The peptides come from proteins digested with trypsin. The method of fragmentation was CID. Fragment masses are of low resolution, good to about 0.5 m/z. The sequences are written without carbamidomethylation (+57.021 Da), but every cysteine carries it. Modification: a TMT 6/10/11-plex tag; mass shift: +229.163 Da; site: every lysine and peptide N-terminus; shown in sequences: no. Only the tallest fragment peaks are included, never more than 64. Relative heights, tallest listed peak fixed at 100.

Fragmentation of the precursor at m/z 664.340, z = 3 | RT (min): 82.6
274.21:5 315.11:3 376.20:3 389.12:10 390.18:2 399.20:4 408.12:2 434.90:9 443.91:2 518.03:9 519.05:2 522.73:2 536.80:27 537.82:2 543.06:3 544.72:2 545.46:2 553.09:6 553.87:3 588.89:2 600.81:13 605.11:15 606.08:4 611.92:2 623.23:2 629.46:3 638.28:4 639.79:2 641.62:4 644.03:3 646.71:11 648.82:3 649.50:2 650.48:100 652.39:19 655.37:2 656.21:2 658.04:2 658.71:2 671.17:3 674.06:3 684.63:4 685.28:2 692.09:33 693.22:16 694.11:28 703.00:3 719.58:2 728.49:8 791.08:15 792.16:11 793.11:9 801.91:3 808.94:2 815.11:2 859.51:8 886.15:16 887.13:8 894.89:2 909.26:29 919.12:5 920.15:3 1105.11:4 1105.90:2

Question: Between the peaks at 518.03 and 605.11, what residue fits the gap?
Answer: The spacing of 87.08 matches serine (S), whose residue mass is 87.03.

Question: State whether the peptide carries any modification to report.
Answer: Modifications to report: none.

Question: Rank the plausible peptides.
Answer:
  EALQGSAWQVSSEDVR, almost certain

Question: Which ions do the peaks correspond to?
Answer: 389.12 y3 | 518.03 y4 | 605.11 y5 | 692.09 y6 | 791.08 y7 | 919.12 y8 | 553.09 y9++ | 543.06 b3 | 671.17 b4 | 815.11 b6 | 886.15 b7 | 536.80 b8++ | 600.81 b9++ | 650.48 b10++ | 694.11 b11++ | 909.26 b15++ | 674.06 y6-H2O | 390.18 y3 iso1 | 519.05 y4 iso1 | 606.08 y5 iso1 | 693.22 y6 iso1 | 887.13 b7 iso1 | 920.15 y8 iso1